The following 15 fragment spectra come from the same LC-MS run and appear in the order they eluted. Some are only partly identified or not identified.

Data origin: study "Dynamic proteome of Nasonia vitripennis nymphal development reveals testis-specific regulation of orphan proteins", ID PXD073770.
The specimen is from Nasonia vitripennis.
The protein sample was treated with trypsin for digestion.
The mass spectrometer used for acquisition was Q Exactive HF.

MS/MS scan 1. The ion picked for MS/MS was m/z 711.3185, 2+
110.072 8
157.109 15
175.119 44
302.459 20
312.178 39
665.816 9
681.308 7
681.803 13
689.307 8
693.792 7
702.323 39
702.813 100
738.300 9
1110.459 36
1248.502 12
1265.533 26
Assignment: RPTAEEC(cam)HEHR
Match probability: 0.90
Theoretical neutral mass: 1420.6266 Da
Bonds covered: 3 of 10
Assigned peaks:
p-NH3++	702.813
y(1)	175.119
y(2)	312.178
b(9)	1110.459
y(10)	1265.533
y(1)-H2O	157.109
y(10)-NH3	1248.502
immonium H	110.072

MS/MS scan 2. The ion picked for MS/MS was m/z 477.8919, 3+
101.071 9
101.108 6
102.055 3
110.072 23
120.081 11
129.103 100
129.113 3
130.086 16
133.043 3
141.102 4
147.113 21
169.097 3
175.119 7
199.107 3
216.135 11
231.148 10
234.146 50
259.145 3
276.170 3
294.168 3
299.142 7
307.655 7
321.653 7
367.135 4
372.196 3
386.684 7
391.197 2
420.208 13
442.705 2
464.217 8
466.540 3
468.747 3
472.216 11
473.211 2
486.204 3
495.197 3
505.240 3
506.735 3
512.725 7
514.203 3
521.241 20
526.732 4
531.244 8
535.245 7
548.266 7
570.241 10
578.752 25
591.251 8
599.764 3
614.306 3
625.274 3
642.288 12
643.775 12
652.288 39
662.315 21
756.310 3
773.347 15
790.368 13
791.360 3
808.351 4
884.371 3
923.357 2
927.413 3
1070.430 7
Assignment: KFDGGHQNQGESK
Match probability: 0.99
Theoretical neutral mass: 1430.6539 Da
Bonds covered: 11 of 12
Assigned peaks:
y(1)-H2O	129.103
y(2)	234.146
y(12)++	652.288
y(11)++	578.752
immonium H	110.072
y(6)	662.315
y(1)	147.113
y(10)++	521.241
y(1)-NH3	130.086
y(7)-NH3	773.347
y(4)	420.208
y(7)	790.368
y(12)-NH3++	643.775
p-NH3+++	472.216
immonium F	120.081
y(2)-H2O	216.135
y(11)-NH3++	570.241
immonium Q	101.071
y(8)++	464.217
y(5)-NH3	531.244
b(11)-NH3++	591.251
y(10)-NH3++	512.725
y(7)-H2O++	386.684
y(5)	548.266
b(6)++	321.653
b(10)++	535.245
a(1)	101.108
b(10)-NH3++	526.732
int. DGGH	367.135
b(9)++	506.735
b(6)-NH3	625.274
b(11)++	599.764
immonium E	102.055
b(2)	276.170
b(2)-NH3	259.145
b(5)	505.240
b(3)	391.197
b(8)++	442.705

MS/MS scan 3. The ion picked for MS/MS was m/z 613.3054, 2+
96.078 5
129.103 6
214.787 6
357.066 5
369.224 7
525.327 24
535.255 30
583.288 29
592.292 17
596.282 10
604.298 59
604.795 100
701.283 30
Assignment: NREEGDRPPR
Match probability: 0.60
Assigned peaks:
p-NH3++	604.795
p-H2O++	604.298
b(6)	701.283
y(4)	525.327
y(3)	369.224

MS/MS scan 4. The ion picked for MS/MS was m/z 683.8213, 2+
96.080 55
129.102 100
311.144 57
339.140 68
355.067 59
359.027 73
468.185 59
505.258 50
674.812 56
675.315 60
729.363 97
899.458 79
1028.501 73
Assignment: SGGHEGISHETQK
Match probability: 0.90
Theoretical neutral mass: 1365.6273 Da
Bonds covered: 4 of 12
Assigned peaks:
y(1)-H2O	129.102
y(6)	729.363
y(8)	899.458
y(9)	1028.501
b(4)	339.140
p-NH3++	675.315
b(5)	468.185
a(4)	311.144
p-H2O++	674.812
y(4)	505.258

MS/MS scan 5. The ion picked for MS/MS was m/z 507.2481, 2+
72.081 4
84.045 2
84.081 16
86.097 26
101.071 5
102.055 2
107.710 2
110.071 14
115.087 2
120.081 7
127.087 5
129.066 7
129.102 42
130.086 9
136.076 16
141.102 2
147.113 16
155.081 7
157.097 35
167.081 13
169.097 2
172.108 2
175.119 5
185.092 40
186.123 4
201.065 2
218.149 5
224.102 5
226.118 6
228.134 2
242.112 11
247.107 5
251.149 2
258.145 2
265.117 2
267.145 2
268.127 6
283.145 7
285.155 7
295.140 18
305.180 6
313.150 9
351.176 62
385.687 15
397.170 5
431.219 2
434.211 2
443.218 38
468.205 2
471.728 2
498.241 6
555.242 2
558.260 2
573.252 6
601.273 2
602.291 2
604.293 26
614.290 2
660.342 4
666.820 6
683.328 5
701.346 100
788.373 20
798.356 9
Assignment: AGPSPPSDASK
Match probability: 0.98
Theoretical neutral mass: 1012.4825 Da
Bonds covered: 7 of 10
Assigned peaks:
y(7)	701.346
y(7)++	351.176
y(1)-H2O	129.102
int. PS	185.092
y(9)++	443.218
int. PS-CO	157.097
y(6)	604.293
y(8)	788.373
b(4)-H2O	295.140
y(1)	147.113
immonium K-NH3	84.081
y(8)-H2O++	385.687
int. PS-H2O	167.081
int. GPS	242.112
y(1)-NH3	130.086
b(4)	313.150
int. GP	155.081
a(4)	285.155
b(2)	129.066
y(3)	305.180
p-H2O++	498.241
b(3)	226.118
int. GP-CO	127.087
a(2)	101.071
int. PPSD	397.170
y(7)-H2O	683.328
int. GPS-H2O	224.102
y(9)-H2O++	434.211
int. PPSDA	468.205
y(10)++	471.728
int. PPSDAS	555.242

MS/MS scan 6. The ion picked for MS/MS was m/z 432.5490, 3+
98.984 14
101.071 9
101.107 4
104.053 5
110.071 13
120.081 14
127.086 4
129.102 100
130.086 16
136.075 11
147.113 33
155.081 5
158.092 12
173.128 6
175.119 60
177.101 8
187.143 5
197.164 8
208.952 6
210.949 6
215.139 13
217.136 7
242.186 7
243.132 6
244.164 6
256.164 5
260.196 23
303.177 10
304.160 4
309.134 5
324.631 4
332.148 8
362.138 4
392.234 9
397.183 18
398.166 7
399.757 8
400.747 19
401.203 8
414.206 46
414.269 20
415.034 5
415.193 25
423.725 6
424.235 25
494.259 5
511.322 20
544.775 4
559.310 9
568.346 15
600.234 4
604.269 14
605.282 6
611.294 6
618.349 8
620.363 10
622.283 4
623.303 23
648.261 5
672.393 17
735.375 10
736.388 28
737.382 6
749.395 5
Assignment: SSHSSNQGPPGLK
Match probability: 0.99
Theoretical neutral mass: 1294.6266 Da
Bonds covered: 6 of 12
Assigned peaks:
y(1)-H2O	129.102
y(1)	147.113
y(2)	260.196
y(4)	414.269
y(5)	511.322
y(1)-NH3	130.086
y(6)	568.346
immonium H	110.071
immonium Q	101.071
y(2)-H2O	242.186
y(5)++	256.164
immonium K	101.107
b(6)	600.234

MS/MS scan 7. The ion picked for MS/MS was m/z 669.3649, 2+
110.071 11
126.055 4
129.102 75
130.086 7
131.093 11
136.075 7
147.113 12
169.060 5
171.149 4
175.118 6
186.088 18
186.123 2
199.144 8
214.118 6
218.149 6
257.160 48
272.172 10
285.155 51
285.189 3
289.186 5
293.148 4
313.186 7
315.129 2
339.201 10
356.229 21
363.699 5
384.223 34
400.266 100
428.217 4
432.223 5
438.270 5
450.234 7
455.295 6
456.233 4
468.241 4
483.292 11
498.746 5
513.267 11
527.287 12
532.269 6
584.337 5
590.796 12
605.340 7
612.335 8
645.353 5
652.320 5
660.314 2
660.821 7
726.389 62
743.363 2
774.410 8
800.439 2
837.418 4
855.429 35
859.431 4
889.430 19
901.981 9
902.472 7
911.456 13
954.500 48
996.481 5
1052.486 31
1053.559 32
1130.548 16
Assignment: AGGVVVEPNDPRK
Match probability: 0.99
Theoretical neutral mass: 1336.7099 Da
Bonds covered: 7 of 12
Assigned peaks:
y(3)	400.266
y(1)-H2O	129.102
y(6)	726.389
b(4)	285.155
y(8)	954.500
a(4)	257.160
y(7)	855.429
b(5)	384.223
y(9)	1053.559
a(5)	356.229
b(3)	186.088
y(1)	147.113
y(9)++	527.287
b(6)	483.292
int. VV	199.144
b(7)	612.335
int. GGVV	313.186
y(1)-NH3	130.086
a(6)	455.295
int. GGV	214.118
a(7)	584.337
y(6)++	363.699
y(7)-H2O	837.418
int. VV-CO	171.149
y(7)++	428.217
Probably mixed in: GTKYDELNEAAK, 2+, precursor 669.83. Ions: y(2) 218.149, y(3) 289.186, b(4) 450.234, y(5) 532.269, y(6) 645.353, y(8) 889.430, y(9) 1052.486

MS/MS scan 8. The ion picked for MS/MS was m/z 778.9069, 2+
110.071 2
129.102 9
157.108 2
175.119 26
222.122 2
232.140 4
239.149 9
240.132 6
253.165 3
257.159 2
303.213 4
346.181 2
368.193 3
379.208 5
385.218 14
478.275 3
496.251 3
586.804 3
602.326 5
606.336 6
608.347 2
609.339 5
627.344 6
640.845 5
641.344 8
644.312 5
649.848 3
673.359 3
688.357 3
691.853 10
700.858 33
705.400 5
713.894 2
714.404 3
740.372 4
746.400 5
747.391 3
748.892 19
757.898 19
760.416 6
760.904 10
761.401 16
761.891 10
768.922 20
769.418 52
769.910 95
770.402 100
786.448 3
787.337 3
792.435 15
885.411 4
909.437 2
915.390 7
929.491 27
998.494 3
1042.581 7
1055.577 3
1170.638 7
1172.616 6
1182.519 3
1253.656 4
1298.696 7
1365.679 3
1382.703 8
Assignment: IRDLENLRENER
Match probability: 0.90
Theoretical neutral mass: 1555.8067 Da
Bonds covered: 5 of 11
Assigned peaks:
p-NH3++	770.402
p-H2O++	769.910
y(1)	175.119
b(3)	385.218
b(11)++	691.853
b(11)	1382.703
b(5)	627.344
b(5)-H2O	609.339
y(10)++	644.312
b(10)	1253.656
b(2)-NH3	253.165
y(9)++	586.804
b(3)-NH3	368.193
b(11)-NH3	1365.679
y(1)-H2O	157.108
Probably mixed in: QKQQIHSVQVFGR, 2+, precursor 777.93. Ions: y(2) 232.140, b(2) 257.159, y(3) 379.208, y(4) 478.275, y(5) 606.336, y(6) 705.400, y(7) 792.435, y(8) 929.491, y(9) 1042.581, y(10) 1170.638, y(11) 1298.696

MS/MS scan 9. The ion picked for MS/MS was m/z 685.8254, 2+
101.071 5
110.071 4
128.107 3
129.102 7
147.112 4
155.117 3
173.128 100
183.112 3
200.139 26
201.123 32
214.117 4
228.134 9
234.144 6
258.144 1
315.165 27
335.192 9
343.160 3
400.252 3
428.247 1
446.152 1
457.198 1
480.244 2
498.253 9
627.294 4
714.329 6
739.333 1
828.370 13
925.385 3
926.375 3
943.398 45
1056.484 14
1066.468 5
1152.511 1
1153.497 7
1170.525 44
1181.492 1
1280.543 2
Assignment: TVNIDNSEYTSK
Match probability: 0.99
Theoretical neutral mass: 1369.6361 Da
Bonds covered: 10 of 11
Assigned peaks:
a(2)	173.128
y(8)	943.398
y(10)	1170.525
b(2)	201.123
b(3)	315.165
int. NI-CO	200.139
y(9)	1056.484
y(7)	828.370
y(4)	498.253
y(3)	335.192
int. NI	228.134
y(1)-H2O	129.102
y(10)-NH3	1153.497
y(6)	714.329
y(2)	234.144
y(5)	627.294
y(1)	147.112
int. VN	214.117
y(8)-NH3	926.375
a(4)	400.252
b(2)-H2O	183.112
int. NID	343.160
y(8)-H2O	925.385
y(4)-H2O	480.244
b(4)	428.247
y(10)-H2O	1152.511
int. DNSE	446.152

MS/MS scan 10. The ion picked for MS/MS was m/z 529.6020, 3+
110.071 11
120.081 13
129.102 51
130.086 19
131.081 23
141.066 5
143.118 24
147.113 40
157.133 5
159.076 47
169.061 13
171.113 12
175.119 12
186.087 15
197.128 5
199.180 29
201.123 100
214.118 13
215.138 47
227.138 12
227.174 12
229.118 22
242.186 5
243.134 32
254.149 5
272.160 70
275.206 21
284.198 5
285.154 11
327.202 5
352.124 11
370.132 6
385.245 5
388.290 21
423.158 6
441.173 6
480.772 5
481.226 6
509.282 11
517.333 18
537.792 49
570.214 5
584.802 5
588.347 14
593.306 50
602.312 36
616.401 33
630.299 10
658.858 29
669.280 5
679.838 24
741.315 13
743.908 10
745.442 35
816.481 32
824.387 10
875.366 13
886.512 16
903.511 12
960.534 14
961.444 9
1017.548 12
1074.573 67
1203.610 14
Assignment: DIVNLAHNYSNAQK
Match probability: 0.90
Theoretical neutral mass: 1585.7849 Da
Bonds covered: 4 of 13
Assigned peaks:
a(2)	201.123
y(1)-H2O	129.102
y(1)	147.113
y(12)++	679.838
b(2)	229.118
y(1)-NH3	130.086
immonium H	110.071
y(7)	824.387
y(8)	961.444
y(8)++	481.226
Probably mixed in: TGLLEGGGSAEVELKK, 3+, precursor 529.96. Ions: b(2) 159.076, b(3) 272.160, y(2) 275.206, b(4) 385.245, y(3) 388.290, y(4) 517.333, y(5) 616.401, y(6) 745.442, y(7) 816.481, y(8) 903.511, y(9) 960.534, y(10) 1017.548, y(11) 1074.573, y(12) 1203.610

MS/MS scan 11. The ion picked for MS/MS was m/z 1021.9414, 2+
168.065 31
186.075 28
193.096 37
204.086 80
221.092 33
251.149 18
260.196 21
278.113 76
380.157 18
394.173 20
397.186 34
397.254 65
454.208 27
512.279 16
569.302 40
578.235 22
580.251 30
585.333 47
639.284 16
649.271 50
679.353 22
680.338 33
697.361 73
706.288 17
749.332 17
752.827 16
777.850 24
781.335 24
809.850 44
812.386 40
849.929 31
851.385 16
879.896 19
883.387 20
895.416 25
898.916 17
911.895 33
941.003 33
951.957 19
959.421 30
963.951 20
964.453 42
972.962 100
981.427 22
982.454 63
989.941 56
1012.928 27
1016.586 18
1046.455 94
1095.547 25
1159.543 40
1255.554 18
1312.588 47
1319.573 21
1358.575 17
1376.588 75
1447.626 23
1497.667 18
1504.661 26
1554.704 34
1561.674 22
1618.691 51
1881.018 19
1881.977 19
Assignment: GYGFGGGAGC(cam)LSM(ox)DQGDHLK
Match probability: 0.99
Theoretical neutral mass: 2041.8622 Da
Bonds covered: 17 of 19
Assigned peaks:
y(9)	1046.455
b(3)	278.113
y(12)	1376.588
y(6)	697.361
y(3)	397.254
y(9)-CH4SO	982.454
p-CH4SO++	989.941
y(16)	1618.691
b(8)-H2O	649.271
y(12)-CH4SO	1312.588
y(16)++	809.850
y(7)	812.386
y(10)	1159.543
y(5)	569.302
a(2)	193.096
b(2)	221.092
y(18)++	911.895
y(6)-NH3	680.338
y(8)	959.421
p-H2O++	1012.928
y(14)	1504.661
y(10)-CH4SO	1095.547
y(15)++	781.335
y(16)-CH4SO++	777.850
y(13)	1447.626
b(7)-H2O	578.235
y(6)-H2O	679.353
y(15)	1561.674
y(11)	1319.573
y(2)	260.196
y(17)++	883.387
y(18)-CH4SO++	879.896
int. HL	251.149
y(15)-CH4SO	1497.667
b(9)-H2O	706.288
y(12)-H2O	1358.575
y(17)-CH4SO++	851.385
y(4)	512.279
y(14)++	752.827

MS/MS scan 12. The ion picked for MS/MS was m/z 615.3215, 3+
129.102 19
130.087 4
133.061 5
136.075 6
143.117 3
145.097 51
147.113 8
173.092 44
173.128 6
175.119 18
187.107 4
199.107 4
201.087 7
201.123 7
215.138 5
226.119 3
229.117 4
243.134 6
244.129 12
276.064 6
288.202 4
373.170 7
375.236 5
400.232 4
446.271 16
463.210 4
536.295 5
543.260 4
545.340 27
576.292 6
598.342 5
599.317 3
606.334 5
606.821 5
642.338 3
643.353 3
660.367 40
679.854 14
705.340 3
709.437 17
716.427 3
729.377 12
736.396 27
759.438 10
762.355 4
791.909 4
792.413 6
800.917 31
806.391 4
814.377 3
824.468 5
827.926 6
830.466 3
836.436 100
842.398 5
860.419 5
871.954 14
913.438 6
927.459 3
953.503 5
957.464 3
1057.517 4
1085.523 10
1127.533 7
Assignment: TAAEIERENAVDVASLR
Match probability: 0.99
Theoretical neutral mass: 1842.9436 Da
Bonds covered: 13 of 16
Assigned peaks:
y(15)++	836.436
a(2)	145.097
b(2)	173.092
y(6)	660.367
y(14)++	800.917
y(13)++	736.396
y(5)	545.340
y(1)	175.119
y(4)	446.271
y(12)++	679.854
y(16)++	871.954
b(3)	244.129
y(7)	759.438
b(10)	1085.523
b(4)	373.170
int. AE	201.087
int. SL	201.123
int. EI	243.134
y(14)-H2O++ 13C	792.413
int. SL-CO	173.128
y(15)-NH3++	827.926
y(3)	375.236
y(11)-H2O++	606.334
int. EI-CO	215.138
y(11)-NH3++	606.821
b(10)++	543.260
y(14)-H2O++	791.909
y(2)	288.202
y(8)	830.466
b(3)-H2O	226.119

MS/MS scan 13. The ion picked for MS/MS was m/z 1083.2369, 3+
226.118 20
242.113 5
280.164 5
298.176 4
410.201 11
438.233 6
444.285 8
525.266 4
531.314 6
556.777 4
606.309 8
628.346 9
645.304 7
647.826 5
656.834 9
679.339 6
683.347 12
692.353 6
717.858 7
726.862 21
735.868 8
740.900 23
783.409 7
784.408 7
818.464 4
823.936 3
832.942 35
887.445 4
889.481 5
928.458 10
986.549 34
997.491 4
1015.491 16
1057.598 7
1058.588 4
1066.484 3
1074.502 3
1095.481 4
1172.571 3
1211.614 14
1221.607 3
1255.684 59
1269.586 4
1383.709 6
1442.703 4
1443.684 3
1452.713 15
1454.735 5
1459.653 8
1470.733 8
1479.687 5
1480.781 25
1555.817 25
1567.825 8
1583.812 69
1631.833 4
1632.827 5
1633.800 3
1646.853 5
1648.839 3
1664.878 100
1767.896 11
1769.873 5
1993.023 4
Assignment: GGSTWRPSVSPVTASIPSPQPTAPASSISPVTK
Match probability: 0.99
Theoretical neutral mass: 3246.6885 Da
Bonds covered: 16 of 32
Assigned peaks:
y(17)	1664.878
b(16)	1583.812
y(13)	1255.684
y(17)++	832.942
y(10)	986.549
a(16)	1555.817
y(15)	1480.781
y(15)++	740.900
b(15)-H2O++	726.862
int. PQ	226.118
b(10)	1015.491
b(15)-H2O	1452.713
b(12)	1211.614
b(14)-H2O++	683.347
b(18)	1767.896
int. PSPQ	410.201
b(9)	928.458
b(13)++	656.834
y(13)++	628.346
y(16)	1567.825
b(15)++	735.868
b(12)++	606.309
y(4)	444.285
b(15)	1470.733
b(6)	645.304
y(16)++	784.408
b(16)-H2O++	783.409
b(14)	1383.709
b(14)++	692.353
int. PTAPA	438.233
y(5)	531.314
y(17)-H2O	1646.853
b(13)-H2O++	647.826
int. PVT-H2O	280.164
b(10)-H2O	997.491
b(20)	1993.023
y(8)	818.464
b(11)++	556.777
int. PVT	298.176
int. PTAPAS	525.266
y(17)-H2O++	823.936

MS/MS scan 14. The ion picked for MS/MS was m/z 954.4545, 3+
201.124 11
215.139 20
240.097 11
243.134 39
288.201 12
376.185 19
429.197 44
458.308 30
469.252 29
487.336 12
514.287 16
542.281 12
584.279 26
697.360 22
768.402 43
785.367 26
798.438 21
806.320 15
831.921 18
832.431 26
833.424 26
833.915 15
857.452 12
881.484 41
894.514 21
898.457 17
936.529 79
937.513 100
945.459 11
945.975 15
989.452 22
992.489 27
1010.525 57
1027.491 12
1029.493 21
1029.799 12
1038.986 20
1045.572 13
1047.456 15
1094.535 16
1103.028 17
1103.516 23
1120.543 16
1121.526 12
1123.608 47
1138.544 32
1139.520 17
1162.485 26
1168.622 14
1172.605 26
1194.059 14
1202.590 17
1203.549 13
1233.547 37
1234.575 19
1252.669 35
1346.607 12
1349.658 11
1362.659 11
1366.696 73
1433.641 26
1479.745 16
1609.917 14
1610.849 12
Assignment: ISEQQAQVEELEDELQC(cam)TEDAKLR
Match probability: 0.90
Theoretical neutral mass: 2860.3396 Da
Bonds covered: 11 of 23
Assigned peaks:
y(19)++	1138.544
y(8)	992.489
b(7)	785.367
y(9)-NH3	1103.516
y(16)++	989.452
y(17)++	1038.986
y(20)++	1202.590
y(18)++	1103.028
y(9)	1120.543
y(20)-NH3++	1194.059
y(4)	487.336
y(2)	288.201
y(11)	1362.659
b(2)	201.124

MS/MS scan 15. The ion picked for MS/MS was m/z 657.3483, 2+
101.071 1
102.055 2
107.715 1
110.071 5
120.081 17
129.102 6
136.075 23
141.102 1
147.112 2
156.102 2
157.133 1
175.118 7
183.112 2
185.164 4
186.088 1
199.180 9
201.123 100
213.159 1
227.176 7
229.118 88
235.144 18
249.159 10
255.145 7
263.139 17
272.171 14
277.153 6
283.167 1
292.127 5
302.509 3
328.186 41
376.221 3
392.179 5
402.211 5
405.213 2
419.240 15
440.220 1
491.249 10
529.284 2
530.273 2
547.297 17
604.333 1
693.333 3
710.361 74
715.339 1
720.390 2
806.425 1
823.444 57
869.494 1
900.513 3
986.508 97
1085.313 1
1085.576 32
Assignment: DIVYLYQFPR
Match probability: 0.99
Theoretical neutral mass: 1312.6816 Da
Bonds covered: 8 of 9
Assigned peaks:
a(2)	201.123
y(7)	986.508
b(2)	229.118
y(5)	710.361
y(6)	823.444
b(3)	328.186
y(8)	1085.576
immonium Y	136.075
int. VY-CO	235.144
y(4)	547.297
int. VY	263.139
immonium F	120.081
y(3)	419.240
y(2)	272.171
int. YL-CO	249.159
b(4)	491.249
y(2)-NH3	255.145
y(1)	175.118
int. YL	277.153
y(3)-NH3	402.211
int. YQ	292.127
int. IV-CO	185.164
int. IVY	376.221
y(5)-NH3	693.333
y(4)-H2O	529.284
int. LYQ	405.213
y(4)-NH3	530.273
b(5)	604.333
int. IV	213.159
immonium Q	101.071
y(6)-NH3	806.425
int. YLY	440.220